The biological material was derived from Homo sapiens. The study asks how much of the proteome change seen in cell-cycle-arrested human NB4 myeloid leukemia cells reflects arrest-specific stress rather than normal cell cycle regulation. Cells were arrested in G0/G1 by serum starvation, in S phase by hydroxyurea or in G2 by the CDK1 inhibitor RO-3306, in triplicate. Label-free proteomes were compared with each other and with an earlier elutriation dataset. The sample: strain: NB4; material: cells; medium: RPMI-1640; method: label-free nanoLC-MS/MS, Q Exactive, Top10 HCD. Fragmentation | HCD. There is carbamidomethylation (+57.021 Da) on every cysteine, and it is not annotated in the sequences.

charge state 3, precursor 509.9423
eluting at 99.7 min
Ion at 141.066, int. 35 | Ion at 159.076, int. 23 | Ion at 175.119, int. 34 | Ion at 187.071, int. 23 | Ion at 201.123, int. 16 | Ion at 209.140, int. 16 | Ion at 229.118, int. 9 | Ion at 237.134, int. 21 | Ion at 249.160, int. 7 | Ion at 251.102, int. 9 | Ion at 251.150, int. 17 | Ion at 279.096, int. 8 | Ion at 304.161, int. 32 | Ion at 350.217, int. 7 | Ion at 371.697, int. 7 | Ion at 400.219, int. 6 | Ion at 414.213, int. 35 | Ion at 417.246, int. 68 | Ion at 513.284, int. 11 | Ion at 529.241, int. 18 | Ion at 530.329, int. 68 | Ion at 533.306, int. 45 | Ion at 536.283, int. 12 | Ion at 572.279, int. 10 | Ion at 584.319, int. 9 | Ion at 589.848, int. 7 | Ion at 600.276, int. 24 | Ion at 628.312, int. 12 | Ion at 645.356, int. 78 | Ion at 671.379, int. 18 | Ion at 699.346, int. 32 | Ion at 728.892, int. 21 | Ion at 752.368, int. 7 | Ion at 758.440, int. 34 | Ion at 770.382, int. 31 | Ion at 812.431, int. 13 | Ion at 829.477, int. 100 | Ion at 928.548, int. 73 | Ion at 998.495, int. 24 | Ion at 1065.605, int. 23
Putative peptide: ADYLHVALDLLER, 99%
Molecular formula: C69H110N18O21
Share of listed intensity explained: 91%
Bonds covered: 12 of 12
From protein: Myeloperoxidase (MPO, P05164)
Organism: Homo sapiens
Measured neutral mass: 1526.805 Da
Order not fixed by the main ion series: none
Fragment matches:
Ion at 141.066, int. 35 (none) | Ion at 159.076, int. 23 (a2) | Ion at 175.119, int. 34 (y1) | Ion at 187.071, int. 23 (b2) | Ion at 201.123, int. 16 (int(LD-CO)) | Ion at 209.140, int. 16 (int(HV-CO)) | Ion at 229.118, int. 9 (int(LD)) | Ion at 237.134, int. 21 (int(HV)) | Ion at 249.160, int. 7 (none) | Ion at 251.102, int. 9 (int(DY-CO)) | Ion at 251.150, int. 17 (int(LH)) | Ion at 279.096, int. 8 (int(DY)) | Ion at 304.161, int. 32 (y2) | Ion at 350.217, int. 7 (int(LHV)) | Ion at 371.697, int. 7 (none) | Ion at 400.219, int. 6 (y3-NH3) | Ion at 414.213, int. 35 (int(YLH)) | Ion at 417.246, int. 68 (y3) | Ion at 513.284, int. 11 (int(YLHV)) | Ion at 529.241, int. 18 (int(DYLH)) | Ion at 530.329, int. 68 (y4) | Ion at 533.306, int. 45 (y9^2+) | Ion at 536.283, int. 12 (none) | Ion at 572.279, int. 10 (a5) | Ion at 584.319, int. 9 (none) | Ion at 589.848, int. 7 (y10^2+) | Ion at 600.276, int. 24 (b5) | Ion at 628.312, int. 12 (none) | Ion at 645.356, int. 78 (y5) | Ion at 671.379, int. 18 (y11^2+) | Ion at 699.346, int. 32 (b6) | Ion at 728.892, int. 21 (y12^2+) | Ion at 752.368, int. 7 (b7-H2O) | Ion at 758.440, int. 34 (y6) | Ion at 770.382, int. 31 (b7) | Ion at 812.431, int. 13 (none) | Ion at 829.477, int. 100 (y7) | Ion at 928.548, int. 73 (y8) | Ion at 998.495, int. 24 (b9) | Ion at 1065.605, int. 23 (y9)